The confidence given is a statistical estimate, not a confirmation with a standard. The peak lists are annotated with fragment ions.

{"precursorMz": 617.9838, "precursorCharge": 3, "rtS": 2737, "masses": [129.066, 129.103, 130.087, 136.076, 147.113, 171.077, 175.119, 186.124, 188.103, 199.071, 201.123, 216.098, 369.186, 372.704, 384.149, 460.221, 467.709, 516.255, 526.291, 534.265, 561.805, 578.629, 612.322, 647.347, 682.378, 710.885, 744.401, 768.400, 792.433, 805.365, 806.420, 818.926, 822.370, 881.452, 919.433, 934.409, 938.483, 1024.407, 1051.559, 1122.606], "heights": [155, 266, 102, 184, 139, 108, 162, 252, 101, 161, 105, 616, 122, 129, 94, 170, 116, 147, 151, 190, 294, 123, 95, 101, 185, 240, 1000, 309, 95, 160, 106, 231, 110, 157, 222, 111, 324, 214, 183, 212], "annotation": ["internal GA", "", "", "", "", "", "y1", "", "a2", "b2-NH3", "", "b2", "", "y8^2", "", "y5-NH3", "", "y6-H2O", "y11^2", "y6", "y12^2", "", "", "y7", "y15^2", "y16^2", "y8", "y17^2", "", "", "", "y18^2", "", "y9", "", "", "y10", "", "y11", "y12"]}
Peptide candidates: {"TNTN[+0.9840]GGAIALGHPLGASGSR": "secure, 99%"}
Precursor mass error: +3.3 ppm; Source protein: Acetyl-CoA acetyltransferase, putative mitochondrial presursor (ACAT2, D8LH80); Position in protein: 341-360; Species: Ectocarpus siliculosus

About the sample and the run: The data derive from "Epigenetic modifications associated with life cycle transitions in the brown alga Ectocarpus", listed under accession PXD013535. Organism: Ectocarpus siliculosus. Conditions of this sample: strain: Ec32; material: histones from isolated nuclei; extract: acid-extracted histones, SDS-PAGE gel band, protease digest. The digesting enzyme was trypsin. Precursors were fragmented using HCD; instrument: Q Exactive HF-X.